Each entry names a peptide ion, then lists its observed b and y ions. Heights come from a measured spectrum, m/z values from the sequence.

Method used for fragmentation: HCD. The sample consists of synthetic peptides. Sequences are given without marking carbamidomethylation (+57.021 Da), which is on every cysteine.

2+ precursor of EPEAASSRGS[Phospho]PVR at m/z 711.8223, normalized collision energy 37
175.12 76 y1
227.10 9 b2
371.24 100 y3
647.30 25 y12^2

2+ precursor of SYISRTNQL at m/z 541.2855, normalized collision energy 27
132.10 8 y1
251.10 57 b2
260.16 8 y2
364.19 8 b3
416.24 14 y7^2
607.32 8 b5
631.35 14 y5
718.38 68 y6
822.41 19 b7
831.47 100 y7
950.47 14 b8

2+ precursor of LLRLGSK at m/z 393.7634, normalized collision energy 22
147.11 53 y1
227.18 51 b2
234.14 19 y2
291.17 6 y3
337.22 12 y6^2
383.28 18 b3
404.25 13 y4
496.36 12 b4
553.38 24 b5
560.35 59 y5
640.41 100 b6
673.44 58 y6